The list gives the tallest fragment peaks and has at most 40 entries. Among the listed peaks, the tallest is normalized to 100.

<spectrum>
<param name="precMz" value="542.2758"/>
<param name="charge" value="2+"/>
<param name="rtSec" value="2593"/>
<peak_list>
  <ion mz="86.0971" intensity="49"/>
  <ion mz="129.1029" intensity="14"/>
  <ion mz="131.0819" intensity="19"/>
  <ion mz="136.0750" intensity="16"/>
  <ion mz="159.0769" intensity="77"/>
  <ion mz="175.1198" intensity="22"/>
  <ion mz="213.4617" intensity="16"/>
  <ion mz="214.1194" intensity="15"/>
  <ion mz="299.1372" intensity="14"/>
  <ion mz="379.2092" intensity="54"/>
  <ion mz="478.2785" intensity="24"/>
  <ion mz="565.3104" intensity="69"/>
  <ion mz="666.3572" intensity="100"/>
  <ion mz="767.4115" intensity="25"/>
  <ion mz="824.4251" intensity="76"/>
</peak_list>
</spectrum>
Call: TGTGTTSVFGR, probability 0.99
Modifications: none
Elemental formula: C45H74N14O17
Monoisotopic mass: 1082.5356 Da
Mass error: +1.3 ppm
Matched intensity: 81%
Bonds covered: 8 of 10
Measured neutral mass: 1082.537 Da
Peak identities: 666.3572 y6, 159.0769 b2, 824.4251 y8, 565.3104 y5, 379.2092 y3, 767.4115 y7, 478.2785 y4, 175.1198 y1, 131.0819 a2, 299.1372 b4-H2O

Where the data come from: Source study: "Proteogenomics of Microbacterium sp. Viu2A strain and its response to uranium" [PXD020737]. Biological source: Microbacterium sp. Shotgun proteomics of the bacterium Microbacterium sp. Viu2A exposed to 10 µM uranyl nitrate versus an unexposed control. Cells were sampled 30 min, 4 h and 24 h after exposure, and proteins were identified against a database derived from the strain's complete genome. The proteins were cleaved with trypsin. Instrument of acquisition: Q Exactive HF.